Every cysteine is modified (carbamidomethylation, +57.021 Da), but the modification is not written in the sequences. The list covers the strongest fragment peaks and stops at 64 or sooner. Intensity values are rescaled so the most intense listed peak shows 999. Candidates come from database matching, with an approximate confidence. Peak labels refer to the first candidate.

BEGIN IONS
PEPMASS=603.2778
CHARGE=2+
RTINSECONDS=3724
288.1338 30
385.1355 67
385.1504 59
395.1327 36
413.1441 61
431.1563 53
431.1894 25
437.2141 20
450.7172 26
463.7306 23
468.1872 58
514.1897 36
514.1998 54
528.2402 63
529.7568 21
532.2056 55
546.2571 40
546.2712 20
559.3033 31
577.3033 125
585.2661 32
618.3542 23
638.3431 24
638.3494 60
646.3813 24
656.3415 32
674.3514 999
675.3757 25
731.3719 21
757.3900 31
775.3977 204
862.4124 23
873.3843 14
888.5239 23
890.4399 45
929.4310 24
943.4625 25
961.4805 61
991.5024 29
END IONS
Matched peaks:
- 577.3033: y5
- 674.3514: y6
- 775.3977: y7
- 961.4805: y8
- 431.1563: b3
- 532.2056: b4
- 873.3843: b7
- 656.3415: y6-H2O
- 757.3900: y7-H2O
- 943.4625: y8-H2O
- 529.7568: y9-H2O++
- 413.1441: b3-H2O
- 514.1897: b4-H2O
- 288.1338: internal WT
Possible peptides: {"EDWTPPFADK": 0.99}
Formula: C56H76N12O18
Explained intensity: 67%
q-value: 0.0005

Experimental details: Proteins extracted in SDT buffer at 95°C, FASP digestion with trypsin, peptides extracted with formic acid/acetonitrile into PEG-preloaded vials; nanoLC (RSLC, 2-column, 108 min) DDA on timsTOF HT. Cleaved with trypsin. Acquisition instrument: timsTOF HT.